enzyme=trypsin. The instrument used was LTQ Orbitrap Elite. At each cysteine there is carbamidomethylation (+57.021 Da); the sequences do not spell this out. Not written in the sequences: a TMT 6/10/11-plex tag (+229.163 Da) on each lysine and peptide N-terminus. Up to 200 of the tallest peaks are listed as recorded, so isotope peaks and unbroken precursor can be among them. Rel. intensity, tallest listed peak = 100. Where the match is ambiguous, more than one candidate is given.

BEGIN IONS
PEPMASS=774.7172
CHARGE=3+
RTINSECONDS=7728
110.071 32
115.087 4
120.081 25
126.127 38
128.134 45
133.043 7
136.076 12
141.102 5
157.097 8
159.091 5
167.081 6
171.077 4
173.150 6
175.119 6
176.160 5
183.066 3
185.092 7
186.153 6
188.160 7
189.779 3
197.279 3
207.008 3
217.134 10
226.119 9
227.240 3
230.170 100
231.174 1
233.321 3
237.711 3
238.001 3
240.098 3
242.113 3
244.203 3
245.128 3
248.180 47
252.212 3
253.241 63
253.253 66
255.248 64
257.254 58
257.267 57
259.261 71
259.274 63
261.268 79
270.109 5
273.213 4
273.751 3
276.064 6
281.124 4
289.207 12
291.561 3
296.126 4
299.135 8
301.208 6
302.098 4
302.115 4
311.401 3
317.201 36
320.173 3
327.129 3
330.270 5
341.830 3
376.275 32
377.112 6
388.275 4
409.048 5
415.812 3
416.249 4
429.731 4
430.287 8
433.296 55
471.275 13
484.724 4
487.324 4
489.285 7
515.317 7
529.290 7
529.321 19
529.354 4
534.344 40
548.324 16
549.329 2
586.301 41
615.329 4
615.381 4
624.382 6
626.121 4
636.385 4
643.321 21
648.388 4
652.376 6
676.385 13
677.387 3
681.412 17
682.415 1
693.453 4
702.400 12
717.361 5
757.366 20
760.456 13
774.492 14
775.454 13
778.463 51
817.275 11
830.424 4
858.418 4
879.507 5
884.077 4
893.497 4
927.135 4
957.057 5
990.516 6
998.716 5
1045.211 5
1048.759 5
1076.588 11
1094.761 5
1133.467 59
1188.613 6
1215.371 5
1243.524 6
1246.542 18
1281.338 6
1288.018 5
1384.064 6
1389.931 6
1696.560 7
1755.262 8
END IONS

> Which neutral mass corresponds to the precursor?
(m/z − 1.00728) × 3 = 2321.130 Da.

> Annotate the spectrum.
376.275 y_1 | 433.296 y_2 | 534.344 y_3 | 681.412 y_4 | 778.463 y_5 | 1076.588 y_8 | 317.201 b_1 | 471.275 b_3 | 586.301 b_4 | 643.321 b_5 | 757.366 b_6 | 858.418 b_7 | 1133.467 b_9 | 1246.542 b_10 | 760.456 y_5-H2O | 289.207 a_1 | 615.329 a_5 | 270.109 internal PGN(deam) | 281.124 internal PSN-H2O | 299.135 internal PSN | 327.129 internal PGN(deam)G | 377.112 internal TCD | 120.081 immonium F | 133.043 immonium C(cam) | 230.170 tag ion | 126.127 reporter | 128.134 reporter | 231.174 tag ion M+1 | 682.415 y_4 M+1

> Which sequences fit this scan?
1) SPGN(deam)GNTCDLPSNPFTGK	99%

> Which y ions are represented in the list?
y1, y2, y3, y4, y5 and y8.